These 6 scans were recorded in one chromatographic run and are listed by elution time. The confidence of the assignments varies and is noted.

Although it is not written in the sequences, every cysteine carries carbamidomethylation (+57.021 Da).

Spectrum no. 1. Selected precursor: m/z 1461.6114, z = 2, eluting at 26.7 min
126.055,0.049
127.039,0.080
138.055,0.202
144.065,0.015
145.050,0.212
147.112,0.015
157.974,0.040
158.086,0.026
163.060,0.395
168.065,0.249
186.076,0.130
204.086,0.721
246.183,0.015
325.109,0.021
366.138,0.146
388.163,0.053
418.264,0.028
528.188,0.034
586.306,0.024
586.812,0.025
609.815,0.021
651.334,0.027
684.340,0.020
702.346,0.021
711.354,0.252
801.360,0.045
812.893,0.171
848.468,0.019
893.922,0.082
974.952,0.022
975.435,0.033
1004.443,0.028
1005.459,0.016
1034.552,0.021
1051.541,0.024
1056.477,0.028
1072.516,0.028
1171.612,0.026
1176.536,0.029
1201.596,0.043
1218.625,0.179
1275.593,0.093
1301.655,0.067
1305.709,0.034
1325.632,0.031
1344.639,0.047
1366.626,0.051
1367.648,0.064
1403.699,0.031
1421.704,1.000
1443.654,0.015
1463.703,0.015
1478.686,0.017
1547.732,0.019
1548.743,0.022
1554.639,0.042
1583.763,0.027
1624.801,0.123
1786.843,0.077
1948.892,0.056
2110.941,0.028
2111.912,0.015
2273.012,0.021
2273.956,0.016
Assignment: SYHWN(+1702.58)ITAVK as its M+1 isotope, fairly high, 90%
Mods: an N-glycan of composition HexNAc2Hex8 on N5 | Bond coverage: 4 of 9 | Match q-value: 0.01
Fragment ions: 147.112 [y1+ +K] | 246.183 [y2+ +V] | 418.264 [y4+ +TA] | 388.163 [b3+ +SYH] | 801.360 [b6+ +WNI] | 1072.516 [b9+ +TAV] | 138.055 [oxonium HexNAc fragment] | 144.065 [oxonium HexNAc fragment] | 168.065 [oxonium HexNAc-2H2O] | 186.076 [oxonium HexNAc-H2O] | 204.086 [oxonium HexNAc] | 366.138 [oxonium HexHexNAc] | 528.188 [oxonium Hex2HexNAc] | 609.815 [Y0++] | 711.354 [Y1++] | 812.893 [Y2++] | 893.922 [Y3++] | 974.952 [Y4++] | 1218.625 [Y0+] | 1421.704 [Y1+] | 1786.843 [Y3+] | 1948.892 [Y4+] | 2110.941 [Y5+]

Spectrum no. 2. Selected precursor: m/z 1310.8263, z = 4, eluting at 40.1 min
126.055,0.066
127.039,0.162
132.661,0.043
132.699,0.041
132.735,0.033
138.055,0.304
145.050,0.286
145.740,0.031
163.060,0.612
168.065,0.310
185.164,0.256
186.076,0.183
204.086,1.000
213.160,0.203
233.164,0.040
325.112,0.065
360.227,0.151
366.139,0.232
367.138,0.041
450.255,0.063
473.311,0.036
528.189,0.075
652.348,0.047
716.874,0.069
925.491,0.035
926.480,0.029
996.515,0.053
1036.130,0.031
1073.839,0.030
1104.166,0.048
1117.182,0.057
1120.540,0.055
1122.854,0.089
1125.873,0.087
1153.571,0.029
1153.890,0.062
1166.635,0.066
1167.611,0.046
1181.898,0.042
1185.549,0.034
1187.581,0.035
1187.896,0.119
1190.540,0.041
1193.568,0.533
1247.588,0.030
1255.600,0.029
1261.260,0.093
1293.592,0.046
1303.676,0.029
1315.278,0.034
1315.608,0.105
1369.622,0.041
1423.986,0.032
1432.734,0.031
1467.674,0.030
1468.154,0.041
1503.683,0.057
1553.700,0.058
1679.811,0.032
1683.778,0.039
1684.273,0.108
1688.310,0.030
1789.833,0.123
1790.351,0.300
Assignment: VIFITANEANHNSN(+1864.63)TTTDEHGLAQFSITTTK, fairly high, 90%
Mods: an N-glycan of composition HexNAc2Hex9 on N14 | Bond coverage: 9 of 30 | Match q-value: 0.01
Fragment ions: 450.255 [y4+] | 925.491 [y8+] | 1166.635 [y11+ +GLA] | 1303.676 [y12+ +H] | 652.348 [y12++] | 1432.734 [y13+ +E] | 716.874 [y13++] | 213.160 [b2+ +VI] | 360.227 [b3+ +F] | 473.311 [b4+ +I] | 1190.540 [b22++] | 185.164 [a2+] | 138.055 [oxonium HexNAc fragment] | 168.065 [oxonium HexNAc-2H2O] | 186.076 [oxonium HexNAc-H2O] | 204.086 [oxonium HexNAc] | 366.139 [oxonium HexHexNAc] | 528.189 [oxonium Hex2HexNAc] | 1125.873 [Y0+++] | 1193.568 [Y1+++] | 1261.260 [Y2+++] | 1315.278 [Y3+++] | 1688.310 [Y0++] | 1789.833 [Y1++] | 1315.608 [Y3+++ iso1]

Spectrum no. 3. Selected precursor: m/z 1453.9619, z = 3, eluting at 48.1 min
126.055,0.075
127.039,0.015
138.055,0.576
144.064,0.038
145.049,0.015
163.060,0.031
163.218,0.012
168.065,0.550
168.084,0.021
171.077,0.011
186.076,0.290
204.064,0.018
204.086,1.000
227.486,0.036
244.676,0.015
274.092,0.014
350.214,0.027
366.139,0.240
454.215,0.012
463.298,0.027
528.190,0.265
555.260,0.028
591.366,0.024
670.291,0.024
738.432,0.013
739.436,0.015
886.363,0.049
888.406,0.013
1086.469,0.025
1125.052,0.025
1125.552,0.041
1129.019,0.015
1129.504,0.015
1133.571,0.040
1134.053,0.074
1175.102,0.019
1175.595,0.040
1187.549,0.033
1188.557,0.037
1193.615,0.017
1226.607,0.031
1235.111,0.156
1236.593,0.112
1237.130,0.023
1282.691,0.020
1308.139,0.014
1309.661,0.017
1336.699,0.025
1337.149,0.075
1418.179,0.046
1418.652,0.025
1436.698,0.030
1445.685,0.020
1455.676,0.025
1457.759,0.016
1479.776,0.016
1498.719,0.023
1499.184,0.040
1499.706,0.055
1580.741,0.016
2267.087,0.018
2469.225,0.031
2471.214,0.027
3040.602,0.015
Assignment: VIHLQFNN(+2092.75)ITSITDDTFCK as its M+1 isotope, fairly high, 90%
Mods: an N-glycan of composition HexNAc4Hex7Fuc1 on N8 | Bond coverage: 9 of 18 | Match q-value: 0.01
Fragment ions: 454.215 [y3+ +FCK] | 555.260 [y4+ +T] | 670.291 [y5+ +D] | 886.363 [y7+ +TD] | 1086.469 [y9+ +SI] | 350.214 [b3+ +VIH] | 463.298 [b4+ +L] | 591.366 [b5+ +Q] | 738.432 [b6+ +F] | 138.055 [oxonium HexNAc fragment] | 144.064 [oxonium HexNAc fragment] | 168.065 [oxonium HexNAc-2H2O] | 186.076 [oxonium HexNAc-H2O] | 204.086 [oxonium HexNAc] | 366.139 [oxonium HexHexNAc] | 528.190 [oxonium Hex2HexNAc] | 1133.571 [Y0++] | 1235.111 [Y1++] | 1308.139 [Y1+Fuc++] | 1498.719 [Y4++] | 2469.225 [Y1+] | 739.436 [b6+ iso1]

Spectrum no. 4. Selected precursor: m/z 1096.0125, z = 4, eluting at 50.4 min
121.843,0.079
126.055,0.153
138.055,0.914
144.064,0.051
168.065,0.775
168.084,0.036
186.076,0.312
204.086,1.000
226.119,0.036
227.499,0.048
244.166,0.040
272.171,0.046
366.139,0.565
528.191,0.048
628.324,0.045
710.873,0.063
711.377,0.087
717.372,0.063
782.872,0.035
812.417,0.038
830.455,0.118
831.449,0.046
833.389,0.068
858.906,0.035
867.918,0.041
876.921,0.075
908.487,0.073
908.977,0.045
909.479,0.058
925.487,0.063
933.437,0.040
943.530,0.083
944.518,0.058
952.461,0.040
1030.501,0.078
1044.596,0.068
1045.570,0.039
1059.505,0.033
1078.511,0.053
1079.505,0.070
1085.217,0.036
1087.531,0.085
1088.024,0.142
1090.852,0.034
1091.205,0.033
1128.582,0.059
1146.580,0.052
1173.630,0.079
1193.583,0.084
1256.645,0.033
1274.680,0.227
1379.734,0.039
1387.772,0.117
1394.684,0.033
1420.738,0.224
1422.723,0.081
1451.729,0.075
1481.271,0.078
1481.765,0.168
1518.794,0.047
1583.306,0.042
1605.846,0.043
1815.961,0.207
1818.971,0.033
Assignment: none found

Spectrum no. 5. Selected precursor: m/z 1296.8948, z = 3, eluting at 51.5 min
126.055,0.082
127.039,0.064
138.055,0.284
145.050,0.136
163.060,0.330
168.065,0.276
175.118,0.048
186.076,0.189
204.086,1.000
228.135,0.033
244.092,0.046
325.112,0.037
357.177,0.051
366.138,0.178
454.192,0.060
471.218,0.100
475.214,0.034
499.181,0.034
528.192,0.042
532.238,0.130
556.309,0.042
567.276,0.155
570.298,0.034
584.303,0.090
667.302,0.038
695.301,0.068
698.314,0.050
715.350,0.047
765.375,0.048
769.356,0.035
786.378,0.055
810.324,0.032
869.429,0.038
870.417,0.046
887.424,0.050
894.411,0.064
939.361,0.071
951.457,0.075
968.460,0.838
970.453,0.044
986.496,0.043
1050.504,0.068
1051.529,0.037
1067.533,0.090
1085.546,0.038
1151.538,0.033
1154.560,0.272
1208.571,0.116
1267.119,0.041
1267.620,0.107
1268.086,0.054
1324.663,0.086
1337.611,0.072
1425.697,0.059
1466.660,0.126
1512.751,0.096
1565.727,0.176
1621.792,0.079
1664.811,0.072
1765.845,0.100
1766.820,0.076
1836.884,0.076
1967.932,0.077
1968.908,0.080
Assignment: unassigned

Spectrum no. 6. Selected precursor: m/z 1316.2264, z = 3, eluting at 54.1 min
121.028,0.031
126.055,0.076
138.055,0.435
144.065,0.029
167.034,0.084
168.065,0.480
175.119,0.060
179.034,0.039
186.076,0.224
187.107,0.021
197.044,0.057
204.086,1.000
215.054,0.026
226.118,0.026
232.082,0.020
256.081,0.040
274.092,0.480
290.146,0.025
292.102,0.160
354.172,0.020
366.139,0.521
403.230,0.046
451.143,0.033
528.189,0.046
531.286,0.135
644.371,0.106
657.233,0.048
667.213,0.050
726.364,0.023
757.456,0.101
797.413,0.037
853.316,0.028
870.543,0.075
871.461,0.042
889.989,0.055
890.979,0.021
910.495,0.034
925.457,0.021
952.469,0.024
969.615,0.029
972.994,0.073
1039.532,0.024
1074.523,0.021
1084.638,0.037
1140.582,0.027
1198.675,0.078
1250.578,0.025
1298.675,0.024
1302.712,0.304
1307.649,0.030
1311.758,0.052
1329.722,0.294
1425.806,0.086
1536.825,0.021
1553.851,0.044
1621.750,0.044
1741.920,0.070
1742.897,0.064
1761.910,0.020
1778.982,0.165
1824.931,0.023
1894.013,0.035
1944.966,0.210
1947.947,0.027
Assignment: GLGFN(+2204.77)LTELAEAEIHK, fairly high, 90%
Mods: an N-glycan of composition HexNAc4Hex5NeuAc2 on N5 | Bond coverage: 5 of 15 | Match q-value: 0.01
Fragment ions: 726.364 [y6+] | 797.413 [y7+ +A] | 910.495 [y8+ +L] | 1039.532 [y9+ +E] | 1140.582 [y10+ +T] | 138.055 [oxonium HexNAc fragment] | 144.065 [oxonium HexNAc fragment] | 168.065 [oxonium HexNAc-2H2O] | 186.076 [oxonium HexNAc-H2O] | 204.086 [oxonium HexNAc] | 274.092 [oxonium NeuAc-H2O] | 292.102 [oxonium NeuAc] | 366.139 [oxonium HexHexNAc] | 528.189 [oxonium Hex2HexNAc] | 657.233 [oxonium HexHexNAcNeuAc] | 871.461 [Y0++] | 972.994 [Y1++] | 1074.523 [Y2++] | 1741.920 [Y0+] | 1944.966 [Y1+]

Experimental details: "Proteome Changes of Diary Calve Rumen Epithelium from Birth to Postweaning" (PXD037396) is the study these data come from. Organism(s): Bos taurus. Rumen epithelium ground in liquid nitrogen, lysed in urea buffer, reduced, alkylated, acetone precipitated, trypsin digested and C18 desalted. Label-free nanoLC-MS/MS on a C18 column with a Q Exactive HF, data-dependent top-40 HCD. Experimental condition: strain: Holstein; material: rumen epithelium. Protease: trypsin. Mass spectrometer Q Exactive HF, fragmentation HCD.